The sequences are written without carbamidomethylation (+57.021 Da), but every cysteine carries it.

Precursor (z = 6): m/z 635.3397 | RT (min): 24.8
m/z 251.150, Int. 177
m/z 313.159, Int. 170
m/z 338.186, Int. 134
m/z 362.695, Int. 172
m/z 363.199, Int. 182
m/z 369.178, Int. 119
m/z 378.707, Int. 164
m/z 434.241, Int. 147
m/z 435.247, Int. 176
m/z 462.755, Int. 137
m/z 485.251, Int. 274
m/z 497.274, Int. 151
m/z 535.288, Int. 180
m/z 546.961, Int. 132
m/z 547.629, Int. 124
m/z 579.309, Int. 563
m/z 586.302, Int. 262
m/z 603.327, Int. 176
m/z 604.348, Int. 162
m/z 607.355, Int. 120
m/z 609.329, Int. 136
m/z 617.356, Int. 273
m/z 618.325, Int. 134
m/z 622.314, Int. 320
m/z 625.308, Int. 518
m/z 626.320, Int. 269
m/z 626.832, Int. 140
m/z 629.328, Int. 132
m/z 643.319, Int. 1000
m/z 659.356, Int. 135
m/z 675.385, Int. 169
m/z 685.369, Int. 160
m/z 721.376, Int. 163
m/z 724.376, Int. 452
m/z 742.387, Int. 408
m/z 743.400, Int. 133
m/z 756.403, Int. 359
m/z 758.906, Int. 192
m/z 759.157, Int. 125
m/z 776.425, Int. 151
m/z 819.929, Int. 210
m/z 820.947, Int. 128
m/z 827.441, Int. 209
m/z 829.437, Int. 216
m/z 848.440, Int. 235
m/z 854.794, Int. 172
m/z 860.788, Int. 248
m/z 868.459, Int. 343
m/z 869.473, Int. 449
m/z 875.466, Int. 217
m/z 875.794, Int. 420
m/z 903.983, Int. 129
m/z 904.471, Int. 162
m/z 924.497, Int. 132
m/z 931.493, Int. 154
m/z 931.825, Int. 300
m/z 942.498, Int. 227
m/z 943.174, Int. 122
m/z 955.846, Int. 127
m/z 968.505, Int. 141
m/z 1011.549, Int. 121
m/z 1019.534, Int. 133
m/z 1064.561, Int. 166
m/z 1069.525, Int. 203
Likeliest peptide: none found
Observed mass: 3805.995 Da

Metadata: The sample comes from Myxococcus xanthus. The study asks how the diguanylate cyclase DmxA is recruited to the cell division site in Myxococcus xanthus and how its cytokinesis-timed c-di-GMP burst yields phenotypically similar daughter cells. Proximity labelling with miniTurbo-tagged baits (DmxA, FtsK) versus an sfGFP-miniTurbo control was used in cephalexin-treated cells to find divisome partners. The digestion used trypsin. MS/MS on Orbitrap Exploris 480, fragmentation by HCD.